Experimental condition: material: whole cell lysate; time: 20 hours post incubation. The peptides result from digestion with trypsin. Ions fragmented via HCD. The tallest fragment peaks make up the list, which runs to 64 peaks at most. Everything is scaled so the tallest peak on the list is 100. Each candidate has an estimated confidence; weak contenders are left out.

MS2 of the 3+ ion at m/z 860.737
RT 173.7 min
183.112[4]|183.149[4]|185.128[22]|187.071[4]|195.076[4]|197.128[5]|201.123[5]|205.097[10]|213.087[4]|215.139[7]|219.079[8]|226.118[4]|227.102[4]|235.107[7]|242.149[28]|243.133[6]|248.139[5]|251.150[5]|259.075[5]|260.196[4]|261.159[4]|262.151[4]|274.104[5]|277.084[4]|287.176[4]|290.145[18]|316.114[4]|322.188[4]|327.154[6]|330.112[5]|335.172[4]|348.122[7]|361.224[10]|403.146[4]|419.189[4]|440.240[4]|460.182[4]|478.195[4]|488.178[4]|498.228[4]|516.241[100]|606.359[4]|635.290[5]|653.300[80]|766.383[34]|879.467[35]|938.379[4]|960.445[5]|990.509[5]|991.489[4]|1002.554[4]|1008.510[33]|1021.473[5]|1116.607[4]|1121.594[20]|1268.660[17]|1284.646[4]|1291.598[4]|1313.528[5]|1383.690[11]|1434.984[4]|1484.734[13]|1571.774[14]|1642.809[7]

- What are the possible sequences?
  * IAGFSDAEM[Oxidation]ASTDFLELIHPEDR: 99%

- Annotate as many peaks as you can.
  185.128 = b2+ | 187.071 = internal DA | 205.097 = internal GF | 215.139 = internal LE-CO | 219.079 = internal M[Oxidation]A | 227.102 = internal PE | 235.107 = internal FS | 242.149 = b3+ | 243.133 = internal LE | 251.150 = internal IH | 259.075 = internal EM[Oxidation]-H2O | 261.159 = internal FL | 274.104 = internal SDA | 277.084 = internal EM[Oxidation] | 290.145 = y2+ | 316.114 = internal DAE | 327.154 = y5++ | 330.112 = internal AEM[Oxidation]-H2O | 348.122 = internal AEM[Oxidation] | 403.146 = internal SDAE | 419.189 = y3+ | 440.240 = y7++ | 498.228 = y4-H2O+ | 516.241 = y4+ | 635.290 = y5-H2O+ | 653.300 = y5+ | 766.383 = y6+ | 879.467 = y7+ | 991.489 = y8-NH3+ | 1008.510 = y8+ | 1121.594 = y9+ | 1268.660 = y10+ | 1383.690 = y11+ | 1484.734 = y12+ | 1571.774 = y13+ | 1642.809 = y14+

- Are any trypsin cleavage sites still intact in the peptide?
  No missed sites.

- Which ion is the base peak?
  Peak m/z 516.241 -> y4+: the last 4 residues (PEDR), charge 1+.